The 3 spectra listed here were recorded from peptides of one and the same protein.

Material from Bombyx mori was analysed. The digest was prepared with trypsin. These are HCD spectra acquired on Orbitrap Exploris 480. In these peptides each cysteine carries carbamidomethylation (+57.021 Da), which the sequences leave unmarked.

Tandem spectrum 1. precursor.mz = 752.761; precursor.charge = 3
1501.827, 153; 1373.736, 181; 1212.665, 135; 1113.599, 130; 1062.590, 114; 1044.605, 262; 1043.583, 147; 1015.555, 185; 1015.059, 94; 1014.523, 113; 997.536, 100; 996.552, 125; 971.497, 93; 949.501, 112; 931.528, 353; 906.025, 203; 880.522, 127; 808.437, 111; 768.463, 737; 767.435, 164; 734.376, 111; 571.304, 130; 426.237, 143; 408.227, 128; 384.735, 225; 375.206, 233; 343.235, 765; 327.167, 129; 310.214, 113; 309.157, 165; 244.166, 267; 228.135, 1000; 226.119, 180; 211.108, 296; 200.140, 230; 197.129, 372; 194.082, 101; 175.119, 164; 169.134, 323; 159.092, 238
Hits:
1) VQFAPVIKDDVIYPQTVPVK, probability 99%
Peak assignments: 169.134 int(PV-CO), 197.129 int(PV), 200.140 a2, 211.108 b2-NH3, 226.119 int(PQ), 228.135 b2, 309.157 int(PQT-H2O), 310.214 int(PVI), 327.167 int(PQT), 343.235 y3, 375.206 b3, 384.735 y7 2+, 426.237 int(PQTV), 768.463 y7, 906.025 y16 2+, 931.528 y8, 997.536 b18-NH3 2+, 1044.605 y9, 1113.599 b10, 1212.665 b11, 1373.736 y12, 1501.827 y13

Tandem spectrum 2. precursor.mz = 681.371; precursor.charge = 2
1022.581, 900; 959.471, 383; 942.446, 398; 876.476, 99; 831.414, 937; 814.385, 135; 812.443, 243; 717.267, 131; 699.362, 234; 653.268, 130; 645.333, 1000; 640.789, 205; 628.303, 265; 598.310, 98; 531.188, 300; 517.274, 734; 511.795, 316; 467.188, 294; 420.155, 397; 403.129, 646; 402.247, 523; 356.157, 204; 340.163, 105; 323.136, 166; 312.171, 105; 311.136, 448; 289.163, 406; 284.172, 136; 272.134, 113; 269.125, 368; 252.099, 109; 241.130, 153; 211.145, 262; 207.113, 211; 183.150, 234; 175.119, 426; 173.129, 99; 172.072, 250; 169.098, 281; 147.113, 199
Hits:
1) GNPAPLITWQHK, probability 99%
Peak assignments: 147.113 y1, 172.072 b2, 241.130 a3, 252.099 b3-NH3, 269.125 b3, 284.172 y2, 323.136 b4-NH3, 340.163 b4, 511.795 y8 2+, 598.310 y4, 699.362 y5, 812.443 y6, 1022.581 y8

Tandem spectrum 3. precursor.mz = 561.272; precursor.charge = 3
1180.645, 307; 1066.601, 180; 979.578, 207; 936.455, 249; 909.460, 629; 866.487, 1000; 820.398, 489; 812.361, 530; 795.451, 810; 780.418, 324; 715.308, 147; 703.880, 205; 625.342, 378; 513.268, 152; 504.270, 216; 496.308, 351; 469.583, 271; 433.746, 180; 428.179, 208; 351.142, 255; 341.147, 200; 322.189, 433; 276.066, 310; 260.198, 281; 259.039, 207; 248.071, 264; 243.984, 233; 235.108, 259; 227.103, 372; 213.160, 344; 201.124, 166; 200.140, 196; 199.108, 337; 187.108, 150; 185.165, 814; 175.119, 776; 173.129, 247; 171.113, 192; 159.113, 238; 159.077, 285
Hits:
1) DCPENSLAGIEHALR, probability 99%
Peak assignments: 175.119 y1, 248.071 a2, 276.066 b2, 322.189 int(HAL), 341.147 int(PEN), 428.179 int(PENS), 433.746 y8 2+, 469.583 y13 3+, 625.342 y5, 703.880 y13 2+, 795.451 y7, 866.487 y8, 979.578 y9, 1066.601 y10, 1180.645 y11

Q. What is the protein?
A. Ig-like domain-containing protein (A0A8R2M1R1).

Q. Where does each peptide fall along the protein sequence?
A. DCPENSLAGIEHALR (97-111), GNPAPLITWQHK (620-631), VQFAPVIKDDVIYPQTVPVK (684-703).

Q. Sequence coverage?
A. Coverage = 47/870 residues = 5%.